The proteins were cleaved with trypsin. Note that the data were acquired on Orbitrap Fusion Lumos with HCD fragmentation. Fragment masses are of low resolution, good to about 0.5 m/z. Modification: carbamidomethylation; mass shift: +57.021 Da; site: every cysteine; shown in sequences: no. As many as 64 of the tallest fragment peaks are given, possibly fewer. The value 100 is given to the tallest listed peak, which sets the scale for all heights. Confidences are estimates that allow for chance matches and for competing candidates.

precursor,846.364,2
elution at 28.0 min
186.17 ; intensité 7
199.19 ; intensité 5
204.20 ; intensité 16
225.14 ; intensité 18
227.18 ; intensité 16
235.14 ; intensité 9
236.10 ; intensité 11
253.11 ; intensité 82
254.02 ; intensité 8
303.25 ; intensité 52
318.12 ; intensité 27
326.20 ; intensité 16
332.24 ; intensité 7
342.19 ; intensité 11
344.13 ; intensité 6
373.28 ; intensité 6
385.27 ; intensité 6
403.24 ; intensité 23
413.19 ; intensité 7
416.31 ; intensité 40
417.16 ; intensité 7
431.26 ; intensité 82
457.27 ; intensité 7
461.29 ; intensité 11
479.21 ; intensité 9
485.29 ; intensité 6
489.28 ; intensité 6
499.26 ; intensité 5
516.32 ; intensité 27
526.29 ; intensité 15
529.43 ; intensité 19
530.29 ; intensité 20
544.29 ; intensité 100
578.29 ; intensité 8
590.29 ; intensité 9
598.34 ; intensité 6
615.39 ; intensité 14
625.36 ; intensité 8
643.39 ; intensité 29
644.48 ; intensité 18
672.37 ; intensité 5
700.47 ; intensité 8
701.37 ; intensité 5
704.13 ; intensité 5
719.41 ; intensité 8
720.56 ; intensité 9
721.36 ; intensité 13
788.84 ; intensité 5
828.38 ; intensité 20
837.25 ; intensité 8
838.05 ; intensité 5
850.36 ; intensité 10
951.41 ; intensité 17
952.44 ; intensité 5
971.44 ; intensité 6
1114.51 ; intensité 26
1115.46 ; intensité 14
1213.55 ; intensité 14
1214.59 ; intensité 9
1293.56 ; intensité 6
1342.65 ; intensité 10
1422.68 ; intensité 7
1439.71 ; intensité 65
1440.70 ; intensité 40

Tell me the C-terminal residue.
Lysine, i.e. K.

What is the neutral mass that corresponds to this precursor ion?
Result 1690.713 Da; calc: (m/z − 1.00728) × 2.

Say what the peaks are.
225.14 → a2
235.14 → b2-H2O
236.10 → b2-NH3
253.11 → b2
461.29 → y4
479.21 → b4
578.29 → b5
590.29 → y5
598.34 → y10-H2O^2+
720.56 → y12^2+
721.36 → y6
788.84 → y13^2+
837.25 → p-H2O^2+
850.36 → y7
951.41 → y8
952.44 → y8 iso1
971.44 → b8
1114.51 → y9
1115.46 → y9 iso1
1213.55 → y10
1214.59 → y10 iso1
1342.65 → y11
1422.68 → y12-NH3
1439.71 → y12
1440.70 → y12 iso1

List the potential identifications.
1. DHPEVYTEMEENAK - 99%

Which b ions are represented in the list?
b2, b4, b5 and b8.